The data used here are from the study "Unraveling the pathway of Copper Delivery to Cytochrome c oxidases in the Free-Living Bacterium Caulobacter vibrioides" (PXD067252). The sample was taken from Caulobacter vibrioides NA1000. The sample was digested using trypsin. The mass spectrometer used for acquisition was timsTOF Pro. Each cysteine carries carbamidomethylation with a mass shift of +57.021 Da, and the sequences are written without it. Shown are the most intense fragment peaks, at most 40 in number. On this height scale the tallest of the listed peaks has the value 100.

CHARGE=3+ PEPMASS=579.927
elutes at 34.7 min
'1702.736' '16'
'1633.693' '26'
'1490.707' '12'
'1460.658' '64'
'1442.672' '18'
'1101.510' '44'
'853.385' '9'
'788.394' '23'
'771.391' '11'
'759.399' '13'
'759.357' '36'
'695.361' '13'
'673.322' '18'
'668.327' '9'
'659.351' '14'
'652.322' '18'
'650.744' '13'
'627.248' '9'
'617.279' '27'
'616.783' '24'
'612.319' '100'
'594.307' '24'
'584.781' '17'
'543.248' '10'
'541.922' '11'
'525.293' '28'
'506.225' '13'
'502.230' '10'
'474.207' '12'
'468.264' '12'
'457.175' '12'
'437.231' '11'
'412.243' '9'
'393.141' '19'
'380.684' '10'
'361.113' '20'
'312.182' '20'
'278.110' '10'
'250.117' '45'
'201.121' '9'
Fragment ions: 250.117 a2 | 278.110 b2 | 312.182 y2 | 393.141 b3 | 468.264 y4 | 506.225 b4 | 525.293 y5 | 584.781 y11-CH4SO^2+ | 594.307 y6-H2O | 612.319 y6 | 616.783 y11^2+ | 617.279 y11^2+ isotope | 673.322 y12^2+ | 695.361 y7-CH4SO | 759.357 y7 | 1101.510 y10 | 1442.672 y13-H2O | 1460.658 y13
Sequences that fit:
- NYDIMNDLM[Oxidation]SGGVHR	0.99
Modifications: oxidation on M9 | Calculated mass: 1736.7610 Da | Matched intensity: 65% | Protein match: Ubiquinone/menaquinone biosynthesis C-methyltransferase UbiE (ubiE, B8GVY5) | Species: Caulobacter vibrioides | Precursor neutral mass: 1736.759 Da | Residues the ladder does not order: N1-Y2, N6-L8, G12-V13, H14-R15